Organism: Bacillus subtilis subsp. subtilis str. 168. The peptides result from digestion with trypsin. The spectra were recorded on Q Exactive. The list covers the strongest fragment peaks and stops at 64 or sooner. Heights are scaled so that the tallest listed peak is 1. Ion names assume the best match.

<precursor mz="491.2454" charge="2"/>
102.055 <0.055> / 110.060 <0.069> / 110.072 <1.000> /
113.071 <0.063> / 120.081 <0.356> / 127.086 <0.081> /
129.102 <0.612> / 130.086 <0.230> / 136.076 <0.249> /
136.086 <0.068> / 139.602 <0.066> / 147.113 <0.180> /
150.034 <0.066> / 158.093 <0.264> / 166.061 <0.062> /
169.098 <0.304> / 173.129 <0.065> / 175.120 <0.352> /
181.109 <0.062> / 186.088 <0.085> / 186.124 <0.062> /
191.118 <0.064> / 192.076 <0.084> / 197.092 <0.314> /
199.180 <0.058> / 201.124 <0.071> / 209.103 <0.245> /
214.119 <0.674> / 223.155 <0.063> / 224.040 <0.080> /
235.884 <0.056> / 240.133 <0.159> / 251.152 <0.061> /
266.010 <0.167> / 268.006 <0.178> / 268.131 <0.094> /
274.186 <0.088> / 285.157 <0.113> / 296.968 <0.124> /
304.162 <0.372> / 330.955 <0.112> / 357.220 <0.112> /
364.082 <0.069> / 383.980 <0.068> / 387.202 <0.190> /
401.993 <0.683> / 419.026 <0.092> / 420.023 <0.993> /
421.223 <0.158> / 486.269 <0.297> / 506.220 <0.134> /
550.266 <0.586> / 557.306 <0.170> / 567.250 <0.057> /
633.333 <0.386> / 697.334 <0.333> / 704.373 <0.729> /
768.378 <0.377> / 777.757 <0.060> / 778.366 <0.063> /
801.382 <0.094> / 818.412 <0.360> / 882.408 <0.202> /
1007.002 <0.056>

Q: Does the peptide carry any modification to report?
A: Yes (oxidation on M6).

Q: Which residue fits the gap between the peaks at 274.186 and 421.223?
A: A difference of 147.037 is observed; it matches methionine (M) with oxidation, residue mass 147.035.

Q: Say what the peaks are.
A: 102.06 (E immonium) | 120.08 (F immonium) | 158.09 (y1-17) | 175.12 (y1) | 186.12 (a2) | 197.09 (b2-17) | 214.12 (b2) | 268.13 (b3-17) | 274.19 (y2) | 285.16 (b3) | 421.22 (y3) | 486.27 (y4-64) | 550.27 (y4) | 633.33 (y5-64) | 697.33 (y5) | 704.37 (y6-64) | 768.38 (y6) | 818.41 (y7-64) | 882.41 (y7)

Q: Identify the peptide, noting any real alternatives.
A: {"VNAFEM[+15.9949]VR": "99%"}